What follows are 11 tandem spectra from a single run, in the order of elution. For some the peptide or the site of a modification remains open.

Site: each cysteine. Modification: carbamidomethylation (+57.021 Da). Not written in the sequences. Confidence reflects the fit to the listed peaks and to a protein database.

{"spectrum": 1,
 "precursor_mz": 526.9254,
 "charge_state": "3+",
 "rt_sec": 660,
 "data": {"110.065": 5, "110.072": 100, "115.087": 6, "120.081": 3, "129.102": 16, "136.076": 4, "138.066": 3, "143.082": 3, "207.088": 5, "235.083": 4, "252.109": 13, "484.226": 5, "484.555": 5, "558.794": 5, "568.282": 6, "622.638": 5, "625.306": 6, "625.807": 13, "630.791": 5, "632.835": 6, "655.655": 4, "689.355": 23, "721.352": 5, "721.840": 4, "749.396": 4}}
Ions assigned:
- imm H, 110.072
- imm F, 120.081
- y1-H2O, 129.102
- imm Y, 136.076
- b2-NH3, 235.083
- b2, 252.109
- y12-CH4SO 2+, 689.355
- y12 2+, 721.352
- y6, 749.396
Peptide candidates:
1. HNFGM(ox)ARPEGYRK: highly likely, 90%
Theoretical neutral mass: 1577.7521 Da
Taxon: Caulobacter vibrioides
Neutral mass: 1577.754 Da
Order not fixed by the main ion series: F3-R7, P8-K13

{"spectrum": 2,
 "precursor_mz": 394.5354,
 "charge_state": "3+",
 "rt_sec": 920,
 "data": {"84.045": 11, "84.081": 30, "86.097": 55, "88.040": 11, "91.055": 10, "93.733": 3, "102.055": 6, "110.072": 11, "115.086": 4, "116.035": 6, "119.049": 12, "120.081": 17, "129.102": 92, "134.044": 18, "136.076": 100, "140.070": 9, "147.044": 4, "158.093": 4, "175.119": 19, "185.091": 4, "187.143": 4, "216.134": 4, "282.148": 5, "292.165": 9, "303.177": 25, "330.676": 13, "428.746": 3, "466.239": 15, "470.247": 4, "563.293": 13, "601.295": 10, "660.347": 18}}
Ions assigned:
- imm E-H2O, 84.045
- imm K-NH3, 84.081
- a1, 102.055
- imm Y, 136.076
- y1-NH3, 158.093
- y1, 175.119
- y5 2+, 282.148
- int. YK, 292.165
- y3, 303.177
- y6 2+, 330.676
- y4, 466.239
- y5, 563.293
- b5-H2O, 601.295
- y6, 660.347
Peptide candidates:
1. ETYKPPYGAR: almost certain, 99%
Theoretical neutral mass: 1180.5877 Da
Taxon: Caulobacter vibrioides
Neutral mass: 1180.584 Da
Order not fixed by the main ion series: E1-K4, G8-A9

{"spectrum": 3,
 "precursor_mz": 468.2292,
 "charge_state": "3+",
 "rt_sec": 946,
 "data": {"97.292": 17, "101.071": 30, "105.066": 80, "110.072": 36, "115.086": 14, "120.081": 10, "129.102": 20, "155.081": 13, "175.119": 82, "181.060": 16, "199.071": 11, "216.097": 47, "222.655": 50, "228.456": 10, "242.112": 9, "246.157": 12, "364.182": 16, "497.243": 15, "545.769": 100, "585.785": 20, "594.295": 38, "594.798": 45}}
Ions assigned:
- imm Q, 101.071
- y1, 175.119
- b2-NH3, 199.071
- b2, 216.097
- y3 2+, 222.655
- y9 3+, 364.182
- y8 2+, 497.243
- y9 2+, 545.769
- y10-NH3 2+, 585.785
- y10 2+, 594.295
- y10 2+ isotope, 594.798
Peptide candidates:
1. SQPPMTSDDLRR: highly likely, 90%
Theoretical neutral mass: 1401.6671 Da
Taxon: Caulobacter vibrioides
Neutral mass: 1401.666 Da
Order not fixed by the main ion series: S1-Q2, M5-D9, L10-R11

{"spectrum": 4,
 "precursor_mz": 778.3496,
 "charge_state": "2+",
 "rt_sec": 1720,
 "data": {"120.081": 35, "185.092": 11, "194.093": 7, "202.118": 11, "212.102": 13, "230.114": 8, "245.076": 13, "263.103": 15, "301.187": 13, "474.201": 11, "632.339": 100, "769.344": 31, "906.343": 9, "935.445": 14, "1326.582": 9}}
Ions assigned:
- imm F, 120.081
- int. PS, 185.092
- a2, 202.118
- b2-H2O, 212.102
- b2, 230.114
- int. DE, 245.076
- int. FD, 263.103
- y3, 301.187
- b4-H2O, 474.201
- y6, 632.339
- parent-H2O 2+, 769.344
- b8-H2O, 906.343
- y9, 935.445
- y12, 1326.582
Peptide candidates:
1. QTFDESTDPSFGPK: highly likely, 90%
Theoretical neutral mass: 1554.6838 Da
Taxon: Caulobacter vibrioides
Neutral mass: 1554.685 Da
Order not fixed by the main ion series: Q1-T2, F3-E5, S6-D8, P9-F11, G12-K14

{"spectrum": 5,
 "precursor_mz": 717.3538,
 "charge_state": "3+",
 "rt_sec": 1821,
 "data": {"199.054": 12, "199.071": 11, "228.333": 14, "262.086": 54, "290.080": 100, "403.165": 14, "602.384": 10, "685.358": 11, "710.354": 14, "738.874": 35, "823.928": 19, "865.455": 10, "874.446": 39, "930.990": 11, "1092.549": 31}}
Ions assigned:
- a2, 262.086
- b2, 290.080
- b3, 403.165
- y6, 685.358
- y13 2+, 710.354
- y14 2+, 738.874
- y16 2+, 823.928
- y17-H2O 2+, 865.455
- y17 2+, 874.446
- y18 2+, 930.990
- y10, 1092.549
Peptide candidates:
1. CELTGIGPMVGHNVSHSNIK: highly likely, 90%
Theoretical neutral mass: 2149.0408 Da
Taxon: Caulobacter vibrioides
Neutral mass: 2149.040 Da
Order not fixed by the main ion series: C1-E2, G5-I6, P8-V10, G11-V14, S15-K20

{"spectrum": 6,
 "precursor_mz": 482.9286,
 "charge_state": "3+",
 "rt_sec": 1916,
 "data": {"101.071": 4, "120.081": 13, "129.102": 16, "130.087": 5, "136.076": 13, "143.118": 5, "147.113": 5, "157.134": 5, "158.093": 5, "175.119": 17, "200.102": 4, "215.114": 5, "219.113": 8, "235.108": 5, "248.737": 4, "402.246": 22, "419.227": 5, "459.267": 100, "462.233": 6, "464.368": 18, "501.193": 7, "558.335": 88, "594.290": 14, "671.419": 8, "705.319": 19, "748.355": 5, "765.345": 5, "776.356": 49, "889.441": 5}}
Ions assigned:
- imm Q, 101.071
- imm F, 120.081
- y1-NH3, 158.093
- y1, 175.119
- int. QA, 200.102
- y2-NH3, 215.114
- int. FA, 219.113
- y4, 402.246
- y5, 459.267
- b4, 462.233
- y6, 558.335
- y7, 671.419
- b6, 705.319
- b7, 776.356
- b8, 889.441
Peptide candidates:
1. KFADDQAIVGGLGR: almost certain, 99%
Theoretical neutral mass: 1445.7627 Da
Taxon: Caulobacter vibrioides
Neutral mass: 1445.764 Da
Order not fixed by the main ion series: K1-D4, D5-Q6, G11-G13

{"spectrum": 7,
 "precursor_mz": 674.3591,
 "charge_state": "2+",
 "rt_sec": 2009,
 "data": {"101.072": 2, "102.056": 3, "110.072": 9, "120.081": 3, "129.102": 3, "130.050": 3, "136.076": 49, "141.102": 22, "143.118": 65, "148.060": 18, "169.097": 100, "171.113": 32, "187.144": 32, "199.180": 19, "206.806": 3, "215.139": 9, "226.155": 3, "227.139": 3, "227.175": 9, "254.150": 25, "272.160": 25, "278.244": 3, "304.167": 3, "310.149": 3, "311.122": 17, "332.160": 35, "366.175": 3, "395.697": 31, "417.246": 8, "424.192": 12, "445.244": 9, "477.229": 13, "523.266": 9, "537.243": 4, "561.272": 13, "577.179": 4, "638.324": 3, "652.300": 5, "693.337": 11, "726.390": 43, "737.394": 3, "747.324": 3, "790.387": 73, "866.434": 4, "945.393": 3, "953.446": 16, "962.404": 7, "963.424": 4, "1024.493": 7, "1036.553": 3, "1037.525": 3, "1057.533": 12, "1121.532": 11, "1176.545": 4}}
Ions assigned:
- imm Q, 101.072
- imm Y, 136.076
- a2, 199.180
- b2, 227.175
- int. PGV, 254.150
- int. PAY, 332.160
- y7 2+, 395.697
- int. LPAY, 445.244
- y8 2+, 477.229
- y4, 537.243
- y10 2+, 561.272
- y6, 693.337
- y7-CH4SO, 726.390
- y7, 790.387
- y8, 953.446
- y9, 1024.493
- y10, 1121.532
Peptide candidates:
1. LLPAYPGVSM(ox)QR: almost certain, 99%
Theoretical neutral mass: 1346.7017 Da
Taxon: Caulobacter vibrioides
Neutral mass: 1346.704 Da
Order not fixed by the main ion series: G7-V8, S9-R12

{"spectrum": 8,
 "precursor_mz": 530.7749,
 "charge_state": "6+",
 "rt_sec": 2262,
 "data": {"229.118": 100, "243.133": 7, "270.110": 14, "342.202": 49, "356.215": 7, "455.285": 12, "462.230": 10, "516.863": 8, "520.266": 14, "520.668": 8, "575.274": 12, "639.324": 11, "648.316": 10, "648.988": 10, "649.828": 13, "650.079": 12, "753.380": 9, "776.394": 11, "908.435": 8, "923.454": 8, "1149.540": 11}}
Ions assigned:
- b2, 229.118
- int. EI, 243.133
- int. PGD, 270.110
- b3, 342.202
- int. EIL, 356.215
- b4, 455.285
- y7 2+, 462.230
- y9 2+, 575.274
- y10 2+, 639.324
- y16 3+, 648.316
- y12 2+, 753.380
- y7, 923.454
- y9, 1149.540
Peptide candidates:
1. VEILEPGDTGLIKGDHLDKPEFDKEQEK: highly likely, 90%
Theoretical neutral mass: 3178.6034 Da
Taxon: Caulobacter vibrioides
Neutral mass: 3178.606 Da
Order not fixed by the main ion series: V1-E2, E5-I12, K13-H16, L17-D18, P20-E21, F22-K28

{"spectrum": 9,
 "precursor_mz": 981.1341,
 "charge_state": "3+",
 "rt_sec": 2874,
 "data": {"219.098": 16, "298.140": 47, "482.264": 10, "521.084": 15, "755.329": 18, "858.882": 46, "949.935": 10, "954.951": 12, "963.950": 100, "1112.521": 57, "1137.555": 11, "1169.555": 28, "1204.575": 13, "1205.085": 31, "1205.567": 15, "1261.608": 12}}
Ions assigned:
- y2, 219.098
- int. PAE, 298.140
- b14 2+, 858.882
- b16-H2O 2+, 954.951
- b16 2+, 963.950
- b19 2+, 1112.521
- b21 2+, 1204.575
- b21 2+ isotope, 1205.085
Peptide candidates:
1. RDEQLAQQREDAM(ox)EPLPAEIALSDAE: about even, 60%
Neutral mass: 2940.380 Da

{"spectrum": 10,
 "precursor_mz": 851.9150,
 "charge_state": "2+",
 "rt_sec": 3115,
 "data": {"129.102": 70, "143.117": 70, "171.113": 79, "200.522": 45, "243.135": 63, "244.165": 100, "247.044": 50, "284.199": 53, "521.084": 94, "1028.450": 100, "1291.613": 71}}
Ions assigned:
- y1-H2O, 129.102
- a2, 143.117
- b2, 171.113
- int. LE, 243.135
- y2, 244.165
- b3, 284.199
- y8, 1028.450
Peptide candidates:
1. AVLEYVSYEFEEPK: highly likely, 90%
Theoretical neutral mass: 1701.8138 Da
Taxon: Caulobacter vibrioides
Neutral mass: 1701.815 Da
Order not fixed by the main ion series: A1-V2, E4-V6, S7-E12, P13-K14

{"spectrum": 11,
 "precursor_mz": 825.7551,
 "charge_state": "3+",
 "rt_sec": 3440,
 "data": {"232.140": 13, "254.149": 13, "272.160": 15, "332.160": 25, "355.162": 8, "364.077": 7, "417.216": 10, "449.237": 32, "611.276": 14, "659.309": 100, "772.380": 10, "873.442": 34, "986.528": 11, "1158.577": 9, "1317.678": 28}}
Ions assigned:
- y2, 232.140
- b3-H2O, 254.149
- b3, 272.160
- int. YPA, 332.160
- int. PAAD, 355.162
- b4-H2O, 417.216
- int. AYLT, 449.237
- y7, 659.309
- y9, 873.442
- y10, 986.528
- b12, 1158.577
- y13, 1317.678
Peptide candidates:
1. AVTYPAADGAQIPAYLTLPAGSDGR: highly likely, 90%
Theoretical neutral mass: 2474.2442 Da
Taxon: Caulobacter vibrioides
Neutral mass: 2474.243 Da
Order not fixed by the main ion series: A1-T3, Y4-I12, P13-Y15, T17-L18, P19-D23, G24-R25

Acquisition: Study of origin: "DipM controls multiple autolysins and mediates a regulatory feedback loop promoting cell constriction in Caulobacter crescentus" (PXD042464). Origin (species): Caulobacter vibrioides. Experimental condition: strain: NA1000 derivative; material: cells; extract: anti-FLAG co-immunoprecipitation after formaldehyde crosslinking. The protein sample was treated with trypsin for digestion. Fragmentation: HCD; instrument: Q Exactive Plus.